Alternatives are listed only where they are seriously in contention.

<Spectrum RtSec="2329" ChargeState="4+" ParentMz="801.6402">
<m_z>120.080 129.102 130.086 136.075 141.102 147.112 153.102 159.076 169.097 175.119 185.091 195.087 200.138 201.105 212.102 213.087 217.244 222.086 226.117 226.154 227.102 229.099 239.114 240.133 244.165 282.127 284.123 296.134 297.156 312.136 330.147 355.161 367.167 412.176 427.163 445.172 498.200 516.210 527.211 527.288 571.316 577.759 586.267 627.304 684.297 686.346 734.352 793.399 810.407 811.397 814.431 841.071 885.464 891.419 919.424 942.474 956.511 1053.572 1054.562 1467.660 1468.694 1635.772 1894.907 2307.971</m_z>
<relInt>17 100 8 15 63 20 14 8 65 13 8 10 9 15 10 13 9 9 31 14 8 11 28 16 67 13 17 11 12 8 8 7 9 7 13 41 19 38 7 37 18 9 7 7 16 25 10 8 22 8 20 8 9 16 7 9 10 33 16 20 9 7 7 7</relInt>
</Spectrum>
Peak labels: 147.11: y1 | 244.17: y2 | 571.32: y6 | 686.35: y7 | 814.43: y8 | 885.46: y9 | 956.51: y10 | 1053.57: y11 | 527.29: y11(2+) | 169.10: b2 | 516.21: b5 | 684.30: b7 | 129.10: y1-H2O | 130.09: y1-NH3 | 226.15: y2-H2O | 282.13: b3-H2O | 498.20: b5-H2O | 141.10: a2 | 185.09: int. DP-CO | 200.14: int. AK | 201.11: int. PM-CO | 213.09: int. DP | 226.12: int. PQ | 229.10: int. PM | 240.13: int. PAA | 284.12: int. DPA | 297.16: int. APQ | 312.14: int. PMT-H2O | 330.15: int. PMT | 355.16: int. DPAA | 445.17: int. PMTD | 527.21: int. PQADD
Rank 1: APMTDPAPQADDQTRNQVVDPAAKDAQGAPK 90%
Calculated mass: 3202.5313 Da | Precursor mass error: +0.1 ppm | Bonds covered: 11 of 30 | Observed mass: 3202.532 Da | Order not fixed by the main ion series: A1-P2, M3-D5, P6-A7, P8-D20, A26-A29

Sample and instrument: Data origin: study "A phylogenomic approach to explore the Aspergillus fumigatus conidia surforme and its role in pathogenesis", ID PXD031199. Sample details: material: conidial surface peptides (trypsin shaving); medium: potato dextrose agar. Enzyme: trypsin. Spectra from Q Exactive HF.